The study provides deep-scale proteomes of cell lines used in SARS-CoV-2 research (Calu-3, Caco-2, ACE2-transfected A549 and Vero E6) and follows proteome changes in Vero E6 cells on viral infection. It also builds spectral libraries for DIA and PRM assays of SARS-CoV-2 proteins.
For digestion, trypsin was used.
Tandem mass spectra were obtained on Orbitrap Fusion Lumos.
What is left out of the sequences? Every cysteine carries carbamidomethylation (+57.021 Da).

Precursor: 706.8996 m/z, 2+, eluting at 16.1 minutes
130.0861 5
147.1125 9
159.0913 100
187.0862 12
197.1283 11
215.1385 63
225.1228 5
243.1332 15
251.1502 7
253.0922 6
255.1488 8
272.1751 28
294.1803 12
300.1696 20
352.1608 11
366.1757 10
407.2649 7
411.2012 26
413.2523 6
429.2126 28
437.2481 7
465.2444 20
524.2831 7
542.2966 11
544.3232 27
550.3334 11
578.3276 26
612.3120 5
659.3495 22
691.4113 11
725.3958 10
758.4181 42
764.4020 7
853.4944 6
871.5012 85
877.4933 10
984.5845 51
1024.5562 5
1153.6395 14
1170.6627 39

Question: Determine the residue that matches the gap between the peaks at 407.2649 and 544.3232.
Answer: The interval measures 137.0583 and matches histidine (H), residue mass 137.0589.

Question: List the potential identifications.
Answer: EIWLLVDHLFK (99%)

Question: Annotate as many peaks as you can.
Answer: y(1)-NH3 (130.0861) | y(1) (147.1125) | W immonium (159.0913) | a(2) (215.1385) | b(2)-H2O (225.1228) | b(2) (243.1332) | internal HL (251.1502) | internal DH (253.0922) | internal IW-CO (272.1751) | y(2) (294.1803) | internal IW (300.1696) | internal VDH (352.1608) | internal DHL (366.1757) | y(3) (407.2649) | b(3)-H2O (411.2012) | internal IWL (413.2523) | b(3) (429.2126) | internal LVDH (465.2444) | b(4)-H2O (524.2831) | b(4) (542.2966) | y(4) (544.3232) | y(5) (659.3495) | y(6) (758.4181) | y(7)-H2O (853.4944) | y(7) (871.5012) | y(8) (984.5845) | y(9)-NH3 (1153.6395) | y(9) (1170.6627)

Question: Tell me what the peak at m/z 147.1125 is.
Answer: Assignment for m/z 147.1125: y(1), i.e. the last residue (K), charge 1+.